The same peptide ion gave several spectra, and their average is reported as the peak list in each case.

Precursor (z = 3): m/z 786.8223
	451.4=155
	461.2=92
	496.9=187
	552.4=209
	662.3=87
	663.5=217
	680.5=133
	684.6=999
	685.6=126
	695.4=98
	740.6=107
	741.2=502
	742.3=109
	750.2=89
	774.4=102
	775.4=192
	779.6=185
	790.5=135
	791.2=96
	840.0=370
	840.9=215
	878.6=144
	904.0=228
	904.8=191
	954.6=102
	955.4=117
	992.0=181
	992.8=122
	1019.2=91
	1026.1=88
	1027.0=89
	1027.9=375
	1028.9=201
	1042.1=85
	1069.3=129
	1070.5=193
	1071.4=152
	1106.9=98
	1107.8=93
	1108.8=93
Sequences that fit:
#1 [iTRAQ8plex]-K[iTRAQ8plex]IAAPYDLVVQTK[iTRAQ8plex]: 99%
Theoretical neutral mass: 2357.4450 Da | Explained intensity: 42% | Bonds covered: 7 of 12 | From protein: Pyridoxal 5'-phosphate synthase subunit PDX1.1 (PDX11, O80448) | Protein positions: 205-217 | Order not shown by the fragments: K1-Y6
Fragment matches:
	451.4=155 "y1+"
	461.2=92 "unassigned"
	496.9=187 "unassigned"
	552.4=209 "y2+"
	662.3=87 "unassigned"
	663.5=217 "y3-NH3+"
	680.5=133 "y3+"
	684.6=999 "b7++"
	685.6=126 "unassigned"
	695.4=98 "unassigned"
	740.6=107 "unassigned"
	741.2=502 "b8++"
	742.3=109 "unassigned"
	750.2=89 "unassigned"
	774.4=102 "unassigned"
	775.4=192 "unassigned"
	779.6=185 "y4+"
	790.5=135 "unassigned"
	791.2=96 "unassigned"
	840.0=370 "b10++"
	840.9=215 "unassigned"
	878.6=144 "y5+"
	904.0=228 "unassigned"
	904.8=191 "unassigned"
	954.6=102 "unassigned"
	955.4=117 "unassigned"
	992.0=181 "unassigned"
	992.8=122 "unassigned"
	1019.2=91 "unassigned"
	1026.1=88 "unassigned"
	1027.0=89 "unassigned"
	1027.9=375 "unassigned"
	1028.9=201 "unassigned"
	1042.1=85 "unassigned"
	1069.3=129 "unassigned"
	1070.5=193 "unassigned"
	1071.4=152 "unassigned"
	1106.9=98 "y7+"
	1107.8=93 "unassigned"
	1108.8=93 "unassigned"

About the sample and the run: Material from Arabidopsis thaliana was analysed. Ions fragmented via CID. The fragment scans are low resolution (about ±0.5 m/z).